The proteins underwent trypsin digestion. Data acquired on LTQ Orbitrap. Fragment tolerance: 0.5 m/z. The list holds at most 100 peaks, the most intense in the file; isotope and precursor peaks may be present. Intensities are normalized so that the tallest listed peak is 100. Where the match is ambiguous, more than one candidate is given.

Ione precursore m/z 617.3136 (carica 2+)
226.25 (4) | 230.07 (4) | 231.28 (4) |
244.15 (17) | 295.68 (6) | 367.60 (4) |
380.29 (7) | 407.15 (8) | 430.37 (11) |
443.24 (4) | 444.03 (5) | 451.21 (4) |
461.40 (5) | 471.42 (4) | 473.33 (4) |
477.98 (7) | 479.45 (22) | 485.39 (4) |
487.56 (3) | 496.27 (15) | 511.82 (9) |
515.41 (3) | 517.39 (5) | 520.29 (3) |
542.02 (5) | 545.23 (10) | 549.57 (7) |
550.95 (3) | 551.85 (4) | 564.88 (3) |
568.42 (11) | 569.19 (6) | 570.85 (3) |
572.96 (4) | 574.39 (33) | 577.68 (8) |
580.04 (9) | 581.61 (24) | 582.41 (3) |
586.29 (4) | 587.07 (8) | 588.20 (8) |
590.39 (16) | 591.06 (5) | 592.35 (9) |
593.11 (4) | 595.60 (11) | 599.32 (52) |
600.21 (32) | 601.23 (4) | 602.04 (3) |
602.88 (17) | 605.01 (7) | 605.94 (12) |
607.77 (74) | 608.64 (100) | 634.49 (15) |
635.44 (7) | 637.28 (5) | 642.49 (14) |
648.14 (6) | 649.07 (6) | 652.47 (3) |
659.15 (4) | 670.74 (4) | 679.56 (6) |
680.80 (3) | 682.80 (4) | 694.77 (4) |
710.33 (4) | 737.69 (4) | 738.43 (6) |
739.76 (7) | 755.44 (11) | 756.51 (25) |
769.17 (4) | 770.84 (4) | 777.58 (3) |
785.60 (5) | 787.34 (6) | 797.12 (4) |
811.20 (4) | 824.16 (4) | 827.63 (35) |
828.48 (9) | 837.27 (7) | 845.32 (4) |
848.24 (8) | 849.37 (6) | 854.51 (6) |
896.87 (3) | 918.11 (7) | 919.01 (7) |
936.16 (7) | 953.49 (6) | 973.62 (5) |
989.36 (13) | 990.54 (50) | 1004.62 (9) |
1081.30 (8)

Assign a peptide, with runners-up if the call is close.
#1 DQYANYVVQK[+6.0201]	confident

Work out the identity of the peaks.
608.64 is p-H2O++ | 990.54 is y8 | 827.63 is y7 | 574.39 is b5-H2O | 756.51 is y6 | 479.45 is y4 | 244.15 is b2 | 642.49 is y5 | 755.44 is b6 | 828.48 is y7 isotope | 592.35 is b5 | 407.15 is b3 | 380.29 is y3 | 953.49 is b8 | 854.51 is b7 | 973.62 is y8-NH3 | 226.25 is b2-H2O